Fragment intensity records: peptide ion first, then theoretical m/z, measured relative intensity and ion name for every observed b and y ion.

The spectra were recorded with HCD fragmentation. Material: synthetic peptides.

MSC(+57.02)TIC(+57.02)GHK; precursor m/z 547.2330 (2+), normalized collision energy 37
-----
147.11 ... 16 (y1)
219.08 ... 30 (b2)
284.17 ... 39 (y2)
341.19 ... 44 (y3)
379.11 ... 6 (b3)
438.20 ... 16 (y7++)
480.16 ... 2 (b4)
481.71 ... 10 (y8++)
501.22 ... 100 (y4)
614.31 ... 60 (y5)
715.36 ... 91 (y6)
875.39 ... 50 (y7)
962.42 ... 63 (y8)
-----

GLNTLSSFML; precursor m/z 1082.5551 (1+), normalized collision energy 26
-----
263.14 ... 23 (y2)
285.16 ... 21 (b3)
386.20 ... 85 (b4)
499.29 ... 85 (b5)
584.27 ... 45 (y5)
586.32 ... 63 (b6)
673.35 ... 39 (b7)
697.36 ... 53 (y6)
820.42 ... 89 (b8)
951.46 ... 100 (b9)
-----

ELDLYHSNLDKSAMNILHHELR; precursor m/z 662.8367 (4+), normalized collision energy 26
-----
175.12 ... 11 (y1)
243.13 ... 17 (b2)
277.66 ... 6 (y4++)
288.20 ... 28 (y2)
346.19 ... 17 (y5++)
358.16 ... 17 (b3)
417.25 ... 6 (y3)
483.60 ... 6 (y12+++)
554.30 ... 22 (y4)
581.81 ... 11 (y9++)
617.33 ... 6 (y10++)
626.66 ... 17 (y16+++)
660.85 ... 33 (y11++)
672.35 ... 61 (y17+++)
691.36 ... 33 (y5)
724.89 ... 11 (y12++)
726.70 ... 50 (y18+++)
764.40 ... 22 (y19+++)
782.41 ... 11 (y13++)
802.74 ... 100 (y20+++)
804.45 ... 11 (y6)
939.49 ... 11 (y16++)
-----

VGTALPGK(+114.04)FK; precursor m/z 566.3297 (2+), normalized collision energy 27
-----
147.11 ... 1 (y1)
157.10 ... 2 (b2)
258.14 ... 4 (b3)
294.18 ... 2 (y2)
329.18 ... 8 (b4)
345.70 ... 4 (y5++)
402.24 ... 3 (y6++)
442.27 ... 10 (b5)
488.28 ... 1 (y8++)
516.80 ... 1 (y9++)
536.32 ... 1 (y3)
593.34 ... 4 (y4)
690.39 ... 100 (y5)
803.48 ... 12 (y6)
874.51 ... 6 (y7)
975.56 ... 2 (y8)
1032.58 ... 3 (y9)
-----

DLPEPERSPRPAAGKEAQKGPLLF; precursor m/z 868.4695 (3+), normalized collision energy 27
-----
229.12 ... 6 (b2)
279.17 ... 12 (y2)
489.31 ... 29 (y4)
546.33 ... 24 (y5)
589.30 ... 35 (b10++)
674.42 ... 18 (y6)
801.42 ... 6 (b15++)
865.94 ... 18 (b16++)
901.46 ... 12 (b17++)
962.05 ... 6 (y18++)
965.49 ... 35 (b18++)
1029.54 ... 100 (b19++)
1058.05 ... 41 (b20++)
1163.12 ... 12 (b22++)
1188.15 ... 6 (y22++)
-----

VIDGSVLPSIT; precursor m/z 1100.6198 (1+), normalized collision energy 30
-----
213.16 ... 21 (b2)
233.15 ... 14 (y2)
320.18 ... 5 (y3)
328.19 ... 10 (b3)
385.21 ... 14 (b4)
417.23 ... 100 (y4)
472.24 ... 94 (b5)
530.32 ... 48 (y5)
571.31 ... 81 (b6)
684.39 ... 18 (b7)
781.45 ... 3 (b8)
868.48 ... 4 (b9)
-----

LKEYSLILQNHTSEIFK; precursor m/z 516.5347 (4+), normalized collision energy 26
-----
147.11 ... 4 (y1)
242.19 ... 1 (b2)
294.18 ... 4 (y2)
311.17 ... 1 (b5++)
367.71 ... 2 (b6++)
406.22 ... 5 (y10+++)
407.27 ... 3 (y3)
443.91 ... 5 (y11+++)
488.25 ... 6 (y8++)
534.29 ... 2 (b4)
536.31 ... 3 (y4)
552.28 ... 15 (y9++)
608.82 ... 100 (y10++)
621.32 ... 13 (b5)
623.34 ... 3 (y5)
650.68 ... 5 (y16+++)
665.36 ... 52 (y11++)
721.90 ... 7 (y12++)
724.39 ... 4 (y6)
734.41 ... 30 (b6)
765.42 ... 2 (y13++)
847.49 ... 7 (b7)
861.45 ... 3 (y7)
975.49 ... 5 (y8)
-----

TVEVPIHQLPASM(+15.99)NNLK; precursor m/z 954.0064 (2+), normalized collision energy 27
-----
201.12 ... 20 (b2)
330.17 ... 42 (b3)
429.23 ... 16 (b4)
488.28 ... 4 (y4)
634.82 ... 22 (y11++)
635.32 ... 8 (y5)
639.37 ... 7 (b6)
722.35 ... 3 (y6)
739.89 ... 100 (y13++)
776.43 ... 10 (b7)
789.43 ... 37 (y14++)
824.41 ... 4 (b15++)
853.95 ... 14 (y15++)
880.95 ... 11 (b16++)
890.44 ... 51 (y8)
904.49 ... 18 (b8)
1003.52 ... 18 (y9)
1017.57 ... 35 (b9)
1131.58 ... 13 (y10)
1185.66 ... 5 (b11)
1268.64 ... 15 (y11)
1381.73 ... 5 (y12)
1478.78 ... 33 (y13)
-----

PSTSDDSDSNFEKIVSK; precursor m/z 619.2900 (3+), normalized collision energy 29
-----
147.11 ... 31 (y1)
185.09 ... 52 (b2)
234.14 ... 77 (y2)
286.14 ... 8 (b3)
333.21 ... 40 (y3)
373.17 ... 6 (b4)
425.76 ... 10 (y7++)
446.30 ... 32 (y4)
482.78 ... 4 (y8++)
488.20 ... 17 (b5)
526.29 ... 41 (y9++)
574.39 ... 25 (y5)
583.81 ... 4 (y10++)
603.23 ... 19 (b6)
627.32 ... 18 (y11++)
684.84 ... 22 (y12++)
703.43 ... 33 (y6)
742.35 ... 29 (y13++)
762.33 ... 14 (b14++)
785.87 ... 60 (y14++)
805.28 ... 32 (b8)
811.86 ... 2 (b15++)
836.39 ... 86 (y15++)
850.50 ... 27 (y7)
879.91 ... 100 (y16++)
892.32 ... 3 (b9)
964.55 ... 10 (y8)
1006.36 ... 10 (b10)
1051.58 ... 13 (y9)
1166.61 ... 9 (y10)
1253.64 ... 10 (y11)
1282.47 ... 8 (b12)
-----

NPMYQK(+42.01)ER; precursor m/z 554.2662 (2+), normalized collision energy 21
-----
175.12 ... 6 (y1)
212.10 ... 19 (b2)
304.16 ... 7 (y2)
343.14 ... 29 (b3)
383.20 ... 2 (y5++)
448.72 ... 34 (y6++)
474.27 ... 18 (y3)
497.24 ... 100 (y7++)
506.21 ... 11 (b4)
602.33 ... 43 (y4)
634.27 ... 2 (b5)
765.39 ... 68 (y5)
804.37 ... 2 (b6)
896.43 ... 25 (y6)
933.41 ... 4 (b7)
993.48 ... 2 (y7)
-----

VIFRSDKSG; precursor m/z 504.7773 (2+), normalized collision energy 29
-----
163.07 ... 52 (y2)
213.16 ... 36 (b2)
398.70 ... 12 (y7++)
455.24 ... 40 (y8++)
467.26 ... 73 (b8++)
649.33 ... 13 (y6)
718.39 ... 22 (b6)
796.39 ... 100 (y7)
846.48 ... 53 (b7)
909.48 ... 16 (y8)
-----

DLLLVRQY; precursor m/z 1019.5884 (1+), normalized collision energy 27
-----
229.12 ... 4 (b2)
310.14 ... 3 (y2)
342.20 ... 20 (b3)
455.29 ... 18 (b4)
466.24 ... 4 (y3)
554.35 ... 9 (b5)
565.31 ... 3 (y4)
678.39 ... 2 (y5)
710.46 ... 27 (b6)
791.48 ... 3 (y6)
838.51 ... 13 (b7)
904.56 ... 100 (y7)
-----

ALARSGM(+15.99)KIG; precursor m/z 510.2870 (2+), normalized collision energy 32
-----
185.13 ... 33 (b2)
189.12 ... 29 (y2)
256.17 ... 4 (b3)
317.22 ... 10 (y3)
352.18 ... 4 (b7++)
412.27 ... 11 (b4)
416.23 ... 29 (b8++)
472.77 ... 100 (b9++)
474.77 ... 5 (y9++)
499.30 ... 4 (b5)
556.32 ... 13 (b6)
608.31 ... 4 (y6)
703.36 ... 95 (b7)
831.45 ... 74 (b8)
835.45 ... 20 (y8)
-----